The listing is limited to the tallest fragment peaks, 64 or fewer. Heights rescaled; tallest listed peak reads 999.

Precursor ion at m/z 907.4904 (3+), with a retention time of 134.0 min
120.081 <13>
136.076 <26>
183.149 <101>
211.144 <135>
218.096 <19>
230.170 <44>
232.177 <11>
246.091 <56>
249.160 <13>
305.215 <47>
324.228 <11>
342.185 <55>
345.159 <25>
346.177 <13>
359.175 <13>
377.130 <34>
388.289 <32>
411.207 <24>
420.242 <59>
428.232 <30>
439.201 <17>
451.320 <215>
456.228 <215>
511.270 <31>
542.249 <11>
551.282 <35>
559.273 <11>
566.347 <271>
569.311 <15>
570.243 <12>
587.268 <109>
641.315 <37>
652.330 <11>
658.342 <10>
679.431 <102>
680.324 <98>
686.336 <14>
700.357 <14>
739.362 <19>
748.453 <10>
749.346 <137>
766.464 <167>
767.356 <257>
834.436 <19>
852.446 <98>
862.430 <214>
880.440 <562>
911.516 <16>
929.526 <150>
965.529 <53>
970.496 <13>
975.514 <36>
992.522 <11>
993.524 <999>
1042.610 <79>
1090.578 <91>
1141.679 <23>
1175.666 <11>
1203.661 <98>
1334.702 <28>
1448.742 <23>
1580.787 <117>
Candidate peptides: {"[TMTpro]-DMESLLPLMNMVIYSIDK[TMTpro]": 0.99}
Mods: a TMTpro tag on the N-terminus and a TMTpro tag on K18; Backbone bonds with an ion: 17 of 17; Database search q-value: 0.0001; From protein: PAT complex subunit CCDC47 (Ccdc47, Q9D024); Residues: 375-392
Fragment assignments: 451.320 = y1+, 566.347 = y2+, 679.431 = y3+, 766.464 = y4+, 929.526 = y5+, 1042.610 = y6+, 1141.679 = y7+, 420.242 = b1+, 551.282 = b2+, 680.324 = b3+, 767.356 = b4+, 880.440 = b5+, 993.524 = b6+, 1090.578 = b7+, 1203.661 = b8+, 1334.702 = b9+, 1448.742 = b10+, 748.453 = y4-H2O+, 911.516 = y5-H2O+, 749.346 = b4-H2O+, 862.430 = b5-H2O+, 975.514 = b6-H2O+, 652.330 = a3+, 739.362 = a4+, 852.446 = a5+, 965.529 = a6+, 1175.666 = a8+, 183.149 = int(LP-CO), 211.144 = int(LP), 218.096 = int(MN-CO), 246.091 = int(MN), 324.228 = int(LLP), 342.185 = int(PLM), 345.159 = int(NMV), 359.175 = int(LMN), 377.130 = int(MNM), 456.228 = int(PLMN), 587.268 = int(PLMNM), 686.336 = int(PLMNMV), 136.076 = Y immonium, 305.215 = whole tag

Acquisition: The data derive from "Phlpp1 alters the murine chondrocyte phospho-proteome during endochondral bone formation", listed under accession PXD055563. Sample species: Mus musculus. Recorded for this sample: material: chondrocytes; extract: total protein (unenriched); fraction: 08. The protease used was trypsin. The instrument used was Orbitrap Fusion Lumos.